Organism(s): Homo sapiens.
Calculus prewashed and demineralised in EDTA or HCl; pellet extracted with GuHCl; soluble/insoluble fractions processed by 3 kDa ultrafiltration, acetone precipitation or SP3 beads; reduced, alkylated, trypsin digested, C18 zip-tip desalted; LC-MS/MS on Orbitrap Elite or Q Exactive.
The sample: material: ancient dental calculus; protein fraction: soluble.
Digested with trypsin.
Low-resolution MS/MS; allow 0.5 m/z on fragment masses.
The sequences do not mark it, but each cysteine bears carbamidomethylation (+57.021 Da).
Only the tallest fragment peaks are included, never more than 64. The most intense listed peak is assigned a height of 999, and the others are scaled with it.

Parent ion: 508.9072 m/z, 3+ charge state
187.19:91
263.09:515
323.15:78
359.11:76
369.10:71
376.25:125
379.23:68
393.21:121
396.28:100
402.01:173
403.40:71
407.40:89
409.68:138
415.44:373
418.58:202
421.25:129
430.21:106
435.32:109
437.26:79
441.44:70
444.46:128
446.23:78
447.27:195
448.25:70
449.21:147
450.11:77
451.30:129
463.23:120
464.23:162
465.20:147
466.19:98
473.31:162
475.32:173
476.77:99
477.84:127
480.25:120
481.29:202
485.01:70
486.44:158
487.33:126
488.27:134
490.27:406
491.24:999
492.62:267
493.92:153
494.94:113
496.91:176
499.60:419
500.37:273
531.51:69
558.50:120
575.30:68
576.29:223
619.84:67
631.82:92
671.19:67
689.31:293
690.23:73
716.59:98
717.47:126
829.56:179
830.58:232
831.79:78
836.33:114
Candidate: GTEAAGAMFLEAIPM[Oxidation] [0.85]
Calculated monoisotopic mass: 1523.7000 Da
Precursor mass error: -0.2 ppm
Explained intensity: 19%
Protein match: Alpha-1-antitrypsin (SERPINA1, P01009)
Fragment assignments:
187.19:91 <?>
263.09:515 <y_2>
323.15:78 <?>
359.11:76 <b_4>
369.10:71 <?>
376.25:125 <y_3>
379.23:68 <?>
393.21:121 <?>
396.28:100 <?>
402.01:173 <?>
403.40:71 <?>
407.40:89 <?>
409.68:138 <?>
415.44:373 <?>
418.58:202 <?>
421.25:129 <?>
430.21:106 <b_5>
435.32:109 <?>
437.26:79 <?>
441.44:70 <?>
444.46:128 <?>
446.23:78 <?>
447.27:195 <y_4>
448.25:70 <y_4 M+1>
449.21:147 <?>
450.11:77 <?>
451.30:129 <?>
463.23:120 <?>
464.23:162 <?>
465.20:147 <?>
466.19:98 <?>
473.31:162 <?>
475.32:173 <b_10^2>
476.77:99 <?>
477.84:127 <?>
480.25:120 <?>
481.29:202 <?>
485.01:70 <?>
486.44:158 <?>
487.33:126 <?>
488.27:134 <?>
490.27:406 <?>
491.24:999 <?>
492.62:267 <?>
493.92:153 <?>
494.94:113 <?>
496.91:176 <?>
499.60:419 <?>
500.37:273 <?>
531.51:69 <?>
558.50:120 <?>
575.30:68 <?>
576.29:223 <y_5>
619.84:67 <?>
631.82:92 <b_13^2>
671.19:67 <?>
689.31:293 <b_8 or y_6>
690.23:73 <?>
716.59:98 <?>
717.47:126 <?>
829.56:179 <?>
830.58:232 <?>
831.79:78 <?>
836.33:114 <b_9>